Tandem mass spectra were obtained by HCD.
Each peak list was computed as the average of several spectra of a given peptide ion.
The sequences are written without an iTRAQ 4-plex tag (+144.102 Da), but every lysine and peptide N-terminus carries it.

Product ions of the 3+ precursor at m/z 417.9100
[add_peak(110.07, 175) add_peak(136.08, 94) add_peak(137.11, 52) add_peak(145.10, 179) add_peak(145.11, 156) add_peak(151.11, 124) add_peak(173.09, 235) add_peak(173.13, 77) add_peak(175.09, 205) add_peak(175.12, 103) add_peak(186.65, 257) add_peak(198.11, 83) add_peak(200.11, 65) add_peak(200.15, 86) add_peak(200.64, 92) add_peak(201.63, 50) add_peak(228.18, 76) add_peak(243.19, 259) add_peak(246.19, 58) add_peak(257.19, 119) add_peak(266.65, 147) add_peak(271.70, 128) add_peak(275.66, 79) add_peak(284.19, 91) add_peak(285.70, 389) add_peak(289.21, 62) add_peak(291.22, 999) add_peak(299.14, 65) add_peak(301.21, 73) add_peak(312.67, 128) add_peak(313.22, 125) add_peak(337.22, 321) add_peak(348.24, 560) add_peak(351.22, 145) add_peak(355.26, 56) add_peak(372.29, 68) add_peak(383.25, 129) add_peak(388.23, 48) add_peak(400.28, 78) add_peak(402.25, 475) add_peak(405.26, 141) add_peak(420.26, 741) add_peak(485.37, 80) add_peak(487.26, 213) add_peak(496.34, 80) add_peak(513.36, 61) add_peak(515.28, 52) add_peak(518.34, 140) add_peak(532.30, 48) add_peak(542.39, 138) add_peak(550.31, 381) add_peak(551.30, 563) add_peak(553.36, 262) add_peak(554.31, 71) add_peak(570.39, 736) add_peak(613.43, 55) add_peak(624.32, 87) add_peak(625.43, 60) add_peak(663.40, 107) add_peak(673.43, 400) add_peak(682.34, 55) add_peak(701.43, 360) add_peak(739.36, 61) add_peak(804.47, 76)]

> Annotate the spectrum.
291.22: y1 | 420.26: y2 | 551.30: y3 | 682.34: y4 | 739.36: y5 | 301.21: b1 | 151.11: b1++ | 400.28: b2 | 200.64: b2++ | 513.36: b3 | 257.19: b3++ | 570.39: b4 | 285.70: b4++ | 701.43: b5 | 351.22: b5++ | 402.25: y2-H2O | 201.63: y2-H2O++ | 383.25: b2-NH3 | 496.34: b3-NH3 | 553.36: b4-NH3 | 372.29: a2 | 485.37: a3 | 542.39: a4 | 673.43: a5 | 145.11: intact tag

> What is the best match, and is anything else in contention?
RVIGMMEK
Confidence: 0.99
Close rivals: none close